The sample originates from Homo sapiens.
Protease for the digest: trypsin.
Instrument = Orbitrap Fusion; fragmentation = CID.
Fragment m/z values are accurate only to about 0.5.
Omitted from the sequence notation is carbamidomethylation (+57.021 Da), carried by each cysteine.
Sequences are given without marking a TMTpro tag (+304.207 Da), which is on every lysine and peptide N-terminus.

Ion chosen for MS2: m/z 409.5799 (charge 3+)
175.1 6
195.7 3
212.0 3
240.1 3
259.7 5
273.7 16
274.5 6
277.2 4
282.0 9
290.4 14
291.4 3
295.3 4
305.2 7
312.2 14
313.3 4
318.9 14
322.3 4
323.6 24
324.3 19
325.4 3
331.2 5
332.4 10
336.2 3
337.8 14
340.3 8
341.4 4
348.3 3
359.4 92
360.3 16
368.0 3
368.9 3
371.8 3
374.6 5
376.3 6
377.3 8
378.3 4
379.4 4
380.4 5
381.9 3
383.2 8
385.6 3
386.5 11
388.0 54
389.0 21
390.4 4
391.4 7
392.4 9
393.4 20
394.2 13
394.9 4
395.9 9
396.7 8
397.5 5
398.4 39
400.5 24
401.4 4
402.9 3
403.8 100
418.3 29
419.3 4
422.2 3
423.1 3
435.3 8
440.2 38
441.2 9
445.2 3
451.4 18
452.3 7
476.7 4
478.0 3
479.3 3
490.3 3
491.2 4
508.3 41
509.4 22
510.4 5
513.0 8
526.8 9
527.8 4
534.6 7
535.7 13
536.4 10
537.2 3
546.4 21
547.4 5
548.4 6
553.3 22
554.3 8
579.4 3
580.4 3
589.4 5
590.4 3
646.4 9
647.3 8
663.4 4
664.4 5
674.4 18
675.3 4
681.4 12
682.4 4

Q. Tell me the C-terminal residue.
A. Arginine, symbol R.

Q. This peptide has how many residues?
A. 7 residues.

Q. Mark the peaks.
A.
precursor-H2O+++	403.8
y_3	440.2
b_1	418.3
y_4	553.3
b_2	546.4
b_3	674.4
y_2	312.2
y_5	681.4
a_3	646.4
b_6++	526.8
y_3 13C	441.2
y_4 13C	554.3
y_1	175.1
b_2 13C	547.4
b_1 13C	419.3
y_5 13C	682.4
b_3 13C	675.3

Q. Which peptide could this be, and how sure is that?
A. LQQLQHR
Conf.: almost certain

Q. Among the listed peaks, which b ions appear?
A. b1, b2, b3 and b6.